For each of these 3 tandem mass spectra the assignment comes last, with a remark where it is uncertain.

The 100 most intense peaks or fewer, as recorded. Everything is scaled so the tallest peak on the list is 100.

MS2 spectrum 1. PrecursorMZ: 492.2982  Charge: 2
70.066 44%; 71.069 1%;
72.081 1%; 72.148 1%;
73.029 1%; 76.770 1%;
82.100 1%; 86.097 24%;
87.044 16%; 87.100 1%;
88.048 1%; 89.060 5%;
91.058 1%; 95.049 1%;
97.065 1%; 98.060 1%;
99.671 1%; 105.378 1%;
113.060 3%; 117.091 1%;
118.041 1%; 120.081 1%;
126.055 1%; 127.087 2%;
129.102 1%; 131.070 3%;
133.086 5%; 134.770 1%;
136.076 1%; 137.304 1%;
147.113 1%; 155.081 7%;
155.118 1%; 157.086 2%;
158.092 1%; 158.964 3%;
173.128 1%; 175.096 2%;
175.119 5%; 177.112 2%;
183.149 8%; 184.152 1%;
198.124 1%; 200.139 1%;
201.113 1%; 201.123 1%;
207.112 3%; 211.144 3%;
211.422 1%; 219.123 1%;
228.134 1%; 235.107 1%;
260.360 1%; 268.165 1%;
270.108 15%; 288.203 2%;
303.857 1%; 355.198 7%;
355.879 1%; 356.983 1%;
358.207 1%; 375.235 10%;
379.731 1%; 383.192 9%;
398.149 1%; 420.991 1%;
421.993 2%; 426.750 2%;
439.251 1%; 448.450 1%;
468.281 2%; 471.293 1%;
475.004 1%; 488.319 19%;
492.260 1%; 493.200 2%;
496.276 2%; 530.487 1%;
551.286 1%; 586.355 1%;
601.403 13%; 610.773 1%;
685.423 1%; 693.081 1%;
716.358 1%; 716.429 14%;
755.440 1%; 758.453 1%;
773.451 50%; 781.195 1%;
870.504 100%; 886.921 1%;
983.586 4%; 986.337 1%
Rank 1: not identified

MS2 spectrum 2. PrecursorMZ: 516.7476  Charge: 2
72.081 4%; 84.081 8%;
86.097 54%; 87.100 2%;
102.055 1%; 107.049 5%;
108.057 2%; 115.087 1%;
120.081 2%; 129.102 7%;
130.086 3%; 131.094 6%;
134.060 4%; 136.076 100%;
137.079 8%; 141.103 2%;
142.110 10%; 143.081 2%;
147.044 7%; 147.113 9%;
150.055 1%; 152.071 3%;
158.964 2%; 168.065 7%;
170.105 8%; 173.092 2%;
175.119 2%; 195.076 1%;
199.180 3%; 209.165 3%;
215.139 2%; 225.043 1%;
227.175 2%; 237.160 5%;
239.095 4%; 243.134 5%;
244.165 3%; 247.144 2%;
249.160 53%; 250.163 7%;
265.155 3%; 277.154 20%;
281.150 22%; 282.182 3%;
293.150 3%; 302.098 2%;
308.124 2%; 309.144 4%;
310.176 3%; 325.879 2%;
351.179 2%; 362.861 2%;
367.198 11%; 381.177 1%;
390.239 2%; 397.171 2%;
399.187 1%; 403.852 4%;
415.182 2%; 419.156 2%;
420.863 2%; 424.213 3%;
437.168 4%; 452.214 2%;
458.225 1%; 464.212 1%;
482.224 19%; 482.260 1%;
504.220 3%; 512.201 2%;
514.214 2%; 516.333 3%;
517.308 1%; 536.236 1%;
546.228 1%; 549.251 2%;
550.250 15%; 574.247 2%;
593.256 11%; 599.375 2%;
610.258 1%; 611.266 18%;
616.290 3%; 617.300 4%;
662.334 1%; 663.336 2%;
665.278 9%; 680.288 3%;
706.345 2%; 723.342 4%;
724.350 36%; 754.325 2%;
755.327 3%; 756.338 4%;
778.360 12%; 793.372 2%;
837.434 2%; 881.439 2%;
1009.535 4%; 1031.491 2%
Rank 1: no peptide assigned

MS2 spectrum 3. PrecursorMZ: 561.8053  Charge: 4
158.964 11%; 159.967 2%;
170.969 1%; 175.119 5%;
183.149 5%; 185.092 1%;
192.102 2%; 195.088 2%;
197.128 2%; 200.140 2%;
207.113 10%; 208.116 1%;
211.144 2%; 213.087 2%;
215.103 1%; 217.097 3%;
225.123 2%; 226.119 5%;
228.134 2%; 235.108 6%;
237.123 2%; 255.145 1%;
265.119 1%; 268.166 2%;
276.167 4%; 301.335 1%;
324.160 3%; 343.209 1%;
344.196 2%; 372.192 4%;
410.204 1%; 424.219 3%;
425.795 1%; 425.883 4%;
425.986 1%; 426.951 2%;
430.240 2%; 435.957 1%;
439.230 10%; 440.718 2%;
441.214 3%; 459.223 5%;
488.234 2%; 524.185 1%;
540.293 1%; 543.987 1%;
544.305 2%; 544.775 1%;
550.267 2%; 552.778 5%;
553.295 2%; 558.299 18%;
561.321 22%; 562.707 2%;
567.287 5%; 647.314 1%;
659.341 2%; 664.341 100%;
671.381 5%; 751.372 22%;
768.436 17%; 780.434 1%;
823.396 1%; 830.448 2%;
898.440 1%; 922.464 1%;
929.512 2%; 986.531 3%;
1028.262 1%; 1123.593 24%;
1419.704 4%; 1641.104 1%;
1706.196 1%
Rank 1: QVVDPSKDFTFVLPIGASAPR
Probability correct: 0.90
Other contenders: -
Modified residues: none | Backbone bonds with an ion: 7 of 20
Peak labels: y1 (175.119), y3 (343.209), y4 (430.240), y6 (558.299), y7 (671.381), y8 (768.436), b2 (228.134), y2-NH3 (255.145), y4-NH3^2 (207.113), b4-H2O (424.219), a2 (200.140)

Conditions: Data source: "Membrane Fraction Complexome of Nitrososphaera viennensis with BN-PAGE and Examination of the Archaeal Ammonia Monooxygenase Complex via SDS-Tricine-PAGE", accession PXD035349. Sampled organism(s): Nitrososphaera viennensis EN76. Proteolysis: trypsin. Source instrument: Q Exactive HF. Processing: isotope clusters collapsed and converted to charge 1; other peaks left as measured.